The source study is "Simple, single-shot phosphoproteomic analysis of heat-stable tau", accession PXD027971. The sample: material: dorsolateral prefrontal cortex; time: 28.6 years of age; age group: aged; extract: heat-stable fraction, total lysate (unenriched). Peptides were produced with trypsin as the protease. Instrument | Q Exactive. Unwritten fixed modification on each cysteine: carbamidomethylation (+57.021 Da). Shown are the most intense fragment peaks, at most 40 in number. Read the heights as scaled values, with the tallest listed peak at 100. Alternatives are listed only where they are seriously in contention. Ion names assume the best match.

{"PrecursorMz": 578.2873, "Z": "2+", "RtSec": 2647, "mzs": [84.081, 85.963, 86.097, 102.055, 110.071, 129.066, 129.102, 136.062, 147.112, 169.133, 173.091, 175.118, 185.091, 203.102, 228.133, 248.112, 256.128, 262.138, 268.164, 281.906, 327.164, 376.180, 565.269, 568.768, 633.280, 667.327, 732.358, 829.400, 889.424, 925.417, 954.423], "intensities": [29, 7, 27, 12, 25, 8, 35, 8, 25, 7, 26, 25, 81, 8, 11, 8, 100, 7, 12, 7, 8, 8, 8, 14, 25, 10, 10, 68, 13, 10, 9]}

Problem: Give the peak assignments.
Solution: 147.112: y1 +K; 262.138: y2 +D; 376.180: y3 +N; 633.280: y6 +AAD; 829.400: y8 +PV; 185.091: b2 +(ac)-AA; 256.128: b3 +A; 327.164: b4 +A; 129.102: y1-H2O; 228.133: a3; 268.164: APV internal; 84.081: Imm-K-NH3

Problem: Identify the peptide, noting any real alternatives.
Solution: (ac)-AAAAPVAADNDK
Certainty: 0.99

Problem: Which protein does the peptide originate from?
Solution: Rab GTPase-binding effector protein 2 (RABEP2, F7DWW4, Macaca mulatta), residues 2 to 13.